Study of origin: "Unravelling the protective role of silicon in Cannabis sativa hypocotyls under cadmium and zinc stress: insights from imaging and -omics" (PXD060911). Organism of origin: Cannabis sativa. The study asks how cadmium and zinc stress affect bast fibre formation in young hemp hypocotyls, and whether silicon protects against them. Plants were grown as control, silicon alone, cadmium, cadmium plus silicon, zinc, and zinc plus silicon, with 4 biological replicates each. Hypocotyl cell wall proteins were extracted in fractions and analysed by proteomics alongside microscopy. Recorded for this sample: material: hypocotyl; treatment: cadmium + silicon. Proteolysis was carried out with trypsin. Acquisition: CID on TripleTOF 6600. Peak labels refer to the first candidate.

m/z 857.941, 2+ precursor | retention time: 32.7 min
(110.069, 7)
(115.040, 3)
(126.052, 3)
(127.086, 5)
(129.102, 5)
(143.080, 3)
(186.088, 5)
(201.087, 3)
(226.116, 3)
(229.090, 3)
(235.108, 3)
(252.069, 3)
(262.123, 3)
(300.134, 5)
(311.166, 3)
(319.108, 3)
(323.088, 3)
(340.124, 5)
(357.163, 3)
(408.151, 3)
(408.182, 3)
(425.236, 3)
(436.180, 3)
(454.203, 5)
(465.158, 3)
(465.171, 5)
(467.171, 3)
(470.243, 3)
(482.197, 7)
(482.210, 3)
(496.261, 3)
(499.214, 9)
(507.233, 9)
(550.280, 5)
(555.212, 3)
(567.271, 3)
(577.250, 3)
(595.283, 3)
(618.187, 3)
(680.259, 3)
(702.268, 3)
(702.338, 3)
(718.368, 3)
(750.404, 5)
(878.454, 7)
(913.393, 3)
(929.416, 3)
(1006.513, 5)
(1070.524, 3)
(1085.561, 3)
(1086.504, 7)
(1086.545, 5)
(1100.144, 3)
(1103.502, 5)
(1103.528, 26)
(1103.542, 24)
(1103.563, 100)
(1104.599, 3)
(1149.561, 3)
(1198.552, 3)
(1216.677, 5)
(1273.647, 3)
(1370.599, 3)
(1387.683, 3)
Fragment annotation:
- 143.080: b2
- 300.134: internal-ANN
- 482.197: b6-NH3
- 595.283: b7-NH3
- 750.404: y6
- 878.454: y7
- 1006.513: y8
- 1085.561: y9-H2O
- 1086.545: y9-NH3
- 1103.563: y9
- 1273.647: y11
- 1387.683: y12
Top candidate: AAANNGIPQQSFNLNR [0.90]
PTMs: none | Explained intensity: 37% | Protein's organism: Cannabis sativa | Precursor neutral mass: 1713.867 Da